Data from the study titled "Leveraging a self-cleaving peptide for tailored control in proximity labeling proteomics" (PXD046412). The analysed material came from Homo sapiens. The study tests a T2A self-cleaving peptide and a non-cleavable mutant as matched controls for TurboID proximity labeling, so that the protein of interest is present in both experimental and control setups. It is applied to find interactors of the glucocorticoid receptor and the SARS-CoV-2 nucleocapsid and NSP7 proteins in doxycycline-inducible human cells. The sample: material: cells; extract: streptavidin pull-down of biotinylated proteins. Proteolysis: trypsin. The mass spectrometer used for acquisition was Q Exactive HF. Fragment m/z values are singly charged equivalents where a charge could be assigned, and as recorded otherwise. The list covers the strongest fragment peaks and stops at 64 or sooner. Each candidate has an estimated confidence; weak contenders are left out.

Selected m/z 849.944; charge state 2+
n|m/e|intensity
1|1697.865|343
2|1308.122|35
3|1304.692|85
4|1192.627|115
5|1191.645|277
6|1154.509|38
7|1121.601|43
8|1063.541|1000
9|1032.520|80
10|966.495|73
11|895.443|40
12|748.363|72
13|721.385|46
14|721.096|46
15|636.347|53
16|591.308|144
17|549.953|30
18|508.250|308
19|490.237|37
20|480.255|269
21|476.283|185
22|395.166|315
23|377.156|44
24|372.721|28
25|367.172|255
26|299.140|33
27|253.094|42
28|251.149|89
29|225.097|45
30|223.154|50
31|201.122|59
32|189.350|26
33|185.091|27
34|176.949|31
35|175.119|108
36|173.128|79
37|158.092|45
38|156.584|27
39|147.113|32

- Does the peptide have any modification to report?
  No modification to report.

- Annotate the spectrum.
  175.119 [y1 +R]; 476.283 [y4 +STL]; 591.308 [y5 +D]; 966.495 [y8 +FLD]; 1063.541 [y9 +P]; 1191.645 [y10 +K]; 721.385 [y12 2+ +HL]; 395.166 [b4]; 508.250 [b5 +L]; 636.347 [b6 +K]; 158.092 [y1-NH3]; 377.156 [b4-H2O]; 490.237 [b5-H2O]; 367.172 [a4]; 480.255 [a5]; 223.154 [int(HL-CO)]; 225.097 [int(DH-CO)]; 251.149 [int(HL)]; 253.094 [int(DH)]

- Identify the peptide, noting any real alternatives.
  AADHLKPFLDDSTLR
Estimated confidence: 0.99

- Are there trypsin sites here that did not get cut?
  None.